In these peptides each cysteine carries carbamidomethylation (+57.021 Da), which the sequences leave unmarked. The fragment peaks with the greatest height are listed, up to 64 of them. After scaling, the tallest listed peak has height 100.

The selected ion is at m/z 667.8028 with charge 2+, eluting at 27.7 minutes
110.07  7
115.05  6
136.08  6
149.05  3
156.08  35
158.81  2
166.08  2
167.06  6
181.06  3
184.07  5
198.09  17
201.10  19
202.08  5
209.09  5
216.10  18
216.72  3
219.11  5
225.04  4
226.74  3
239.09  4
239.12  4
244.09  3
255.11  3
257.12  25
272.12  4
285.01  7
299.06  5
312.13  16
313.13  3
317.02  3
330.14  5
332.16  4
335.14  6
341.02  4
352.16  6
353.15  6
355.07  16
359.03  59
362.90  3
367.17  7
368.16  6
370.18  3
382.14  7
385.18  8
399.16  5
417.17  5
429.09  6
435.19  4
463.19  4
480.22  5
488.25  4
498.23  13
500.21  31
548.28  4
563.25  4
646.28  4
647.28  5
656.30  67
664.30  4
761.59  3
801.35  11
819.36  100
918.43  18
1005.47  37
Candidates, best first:
* GGSQSVYGVDQTH (99%)
Precursor error: +0.9 ppm
Explained intensity: 66%
Bonds covered: 10 of 12
Species: Homo sapiens
Precursor neutral mass: 1333.591 Da
Fragment assignments:
819.36 → y7
656.30 → y6
1005.47 → y9
156.08 → y1
500.21 → y4
257.12 → y2
918.43 → y8
216.10 → int(SQ)
198.09 → int(SQ-18)
312.13 → b4-18
498.23 → b6-18
801.35 → y7-18
385.18 → y3
367.17 → y3-18
110.07 → imm(H)
136.08 → imm(Y)
368.16 → y3-17
115.05 → b2
184.07 → b3-18
417.17 → b5
399.16 → b5-18
330.14 → b4
202.08 → b3
435.19 → int(YGVD)
239.12 → y2-18
272.12 → int(GVD)
244.09 → int(DQ)

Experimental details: The biological material was derived from Homo sapiens. Fragmentation was carried out by HCD.